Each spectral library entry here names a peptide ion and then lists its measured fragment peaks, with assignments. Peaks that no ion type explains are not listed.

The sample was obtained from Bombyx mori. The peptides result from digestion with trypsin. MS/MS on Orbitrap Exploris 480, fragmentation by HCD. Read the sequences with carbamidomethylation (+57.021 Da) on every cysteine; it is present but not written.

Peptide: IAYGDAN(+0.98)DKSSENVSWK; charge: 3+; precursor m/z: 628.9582
157.134[1.00] [a2+]
159.093[0.44] [Imm-W]
185.129[0.65] [b2+]
207.113[0.23] [int(AY-CO)]
221.093[0.10] [int(YG)]
235.109[0.11] [int(AY)]
333.193[0.33] [y2+]
336.120[0.35] [int(YGD)]
407.157[0.11] [int(AYGD)]
420.225[0.40] [y3+]
590.286[0.27] [y10++]
633.341[0.09] [y5+]
647.801[0.19] [y11++]
683.319[0.29] [y12++]
740.836[0.10] [y13++]
769.344[0.33] [y14++]
849.417[0.19] [y7+]
850.879[0.32] [y15++]
886.398[0.20] [y16++]
886.896[0.26] [y16++ isotope]
936.447[0.38] [y8+]
1064.542[0.15] [y9+]
1179.572[0.22] [y10+]
1294.593[0.21] [y11+]
Conf.: 99%

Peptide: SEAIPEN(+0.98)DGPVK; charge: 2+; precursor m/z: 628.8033
147.113[0.13] [y1+]
189.088[0.17] [a2+]
217.083[0.75] [b2+]
270.109[0.04] [b3-H2O+]
288.120[1.00] [b3+]
343.235[0.04] [y3+]
373.209[0.08] [a4+]
400.257[0.21] [y4+]
401.201[0.03] [b4+]
428.707[0.14] [y8++]
457.157[0.05] [int(PEN(+0.98)D)]
515.284[0.15] [y5+]
759.354[0.07] [y7+]
838.396[0.09] [y8-H2O+]
856.407[1.00] [y8+]
969.494[0.04] [y9+]
1040.531[0.06] [y10+]
Conf.: 98%

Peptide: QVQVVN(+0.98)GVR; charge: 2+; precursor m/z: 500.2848
158.092[0.08] [y1-NH3+]
175.119[0.53] [y1+]
200.140[0.81] [a2+]
210.124[0.35] [b2-H2O+]
211.108[0.24] [b2-NH3+]
228.135[0.28] [b2+]
331.209[0.93] [y3+]
338.183[0.20] [b3-H2O+]
339.167[0.76] [b3-NH3+]
356.192[0.10] [b3+]
429.214[0.11] [y4-NH3+]
437.253[0.08] [b4-H2O+]
446.237[1.00] [y4+]
491.280[0.35] [p-H2O++]
528.281[0.08] [y5-NH3+]
545.306[0.87] [y5+]
644.375[0.55] [y6+]
755.411[0.25] [y7-NH3+]
772.434[0.77] [y7+]
871.508[0.08] [y8+]
Conf.: 99%